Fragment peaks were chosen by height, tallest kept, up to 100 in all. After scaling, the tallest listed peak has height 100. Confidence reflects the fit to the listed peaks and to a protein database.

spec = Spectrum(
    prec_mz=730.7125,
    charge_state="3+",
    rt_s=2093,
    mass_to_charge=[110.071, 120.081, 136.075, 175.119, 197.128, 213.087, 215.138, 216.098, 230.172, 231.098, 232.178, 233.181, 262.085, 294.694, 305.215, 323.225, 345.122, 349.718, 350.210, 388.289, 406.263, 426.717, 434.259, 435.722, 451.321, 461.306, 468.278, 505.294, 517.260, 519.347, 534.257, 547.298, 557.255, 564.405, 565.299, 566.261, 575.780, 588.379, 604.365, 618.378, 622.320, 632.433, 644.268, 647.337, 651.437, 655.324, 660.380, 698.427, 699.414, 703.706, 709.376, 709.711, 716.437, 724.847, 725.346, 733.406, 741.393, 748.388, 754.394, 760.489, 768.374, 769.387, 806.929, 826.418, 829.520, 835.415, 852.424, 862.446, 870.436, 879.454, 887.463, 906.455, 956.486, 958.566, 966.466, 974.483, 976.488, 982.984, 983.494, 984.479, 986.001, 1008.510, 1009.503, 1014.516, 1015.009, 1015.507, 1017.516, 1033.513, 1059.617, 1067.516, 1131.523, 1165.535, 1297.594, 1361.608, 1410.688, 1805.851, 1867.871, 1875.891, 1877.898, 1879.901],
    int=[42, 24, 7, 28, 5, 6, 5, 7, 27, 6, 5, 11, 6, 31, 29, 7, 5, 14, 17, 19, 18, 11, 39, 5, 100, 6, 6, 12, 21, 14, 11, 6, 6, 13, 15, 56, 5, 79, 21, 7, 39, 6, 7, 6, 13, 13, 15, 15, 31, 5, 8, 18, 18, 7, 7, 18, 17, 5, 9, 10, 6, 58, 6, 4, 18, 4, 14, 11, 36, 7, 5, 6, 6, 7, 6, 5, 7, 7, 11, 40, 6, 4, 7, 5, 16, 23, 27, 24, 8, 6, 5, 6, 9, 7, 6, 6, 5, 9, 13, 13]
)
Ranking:
#1 (+304.21)-EMGFTNM(+15.99)TEIQHK(+304.21): 99%
Protein match: ATP-dependent RNA helicase DDX18 (DDX18, Q9NVP1)
Residues: 196-208
Species: Homo sapiens
Fragment matches:
ion	m/z
Imm-H	110.07
Imm-F	120.08
TE-H2O internal	213.09
TN internal	216.10
TE internal	231.10
NM(+15.99) internal	262.09
y2²⁺	294.69
cleaved tag	305.22
y3-NH3²⁺	350.21
a1	406.26
b1	434.26
y1	451.32
b2	565.30
y2	588.38
b3	622.32
y3-H2O	698.43
y3-NH3	699.41
parent-CH4SO³⁺	709.38
parent-CH4SO³⁺ M+1	709.71
y3	716.44
a4	741.39
b4	769.39
y4	829.52
b5-H2O	852.42
b5	870.44
a6	956.49
y5	958.57
b6-H2O	966.47
b6	984.48
y6	1059.62
b7-CH4SO	1067.52
b7	1131.52
b9	1361.61
b10-CH4SO	1410.69

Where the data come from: Derived from Homo sapiens. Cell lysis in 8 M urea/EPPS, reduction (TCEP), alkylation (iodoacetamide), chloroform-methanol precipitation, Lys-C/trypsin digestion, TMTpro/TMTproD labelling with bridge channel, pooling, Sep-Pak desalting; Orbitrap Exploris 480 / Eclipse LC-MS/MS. Sample details: material: cells. Protein digestion was performed with trypsin. Fragmentation: HCD.